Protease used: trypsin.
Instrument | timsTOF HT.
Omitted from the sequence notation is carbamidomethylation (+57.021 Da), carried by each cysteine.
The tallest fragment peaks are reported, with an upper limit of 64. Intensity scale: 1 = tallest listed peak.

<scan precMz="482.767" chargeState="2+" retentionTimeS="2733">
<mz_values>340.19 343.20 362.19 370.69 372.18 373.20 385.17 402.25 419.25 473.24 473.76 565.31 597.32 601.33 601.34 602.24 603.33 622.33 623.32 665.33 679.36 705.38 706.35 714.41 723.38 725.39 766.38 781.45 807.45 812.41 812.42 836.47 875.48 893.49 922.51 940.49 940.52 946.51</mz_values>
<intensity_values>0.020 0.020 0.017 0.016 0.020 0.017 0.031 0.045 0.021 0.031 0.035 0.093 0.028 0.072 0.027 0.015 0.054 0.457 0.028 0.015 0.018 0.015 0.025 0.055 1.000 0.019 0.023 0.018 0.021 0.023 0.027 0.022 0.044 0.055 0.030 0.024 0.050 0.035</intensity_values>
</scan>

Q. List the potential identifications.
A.
1) AGITGYNIR	very strong

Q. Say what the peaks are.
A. b4 343.20; y6(2+) 362.19; y3 402.25; p-H2O(2+) 473.76; y4 565.31; y5 622.33; y6-H2O 705.38; y6-NH3 706.35; y6 723.38; y7 836.47; y8-H2O 875.48; y8 893.49

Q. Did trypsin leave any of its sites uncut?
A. No site was missed.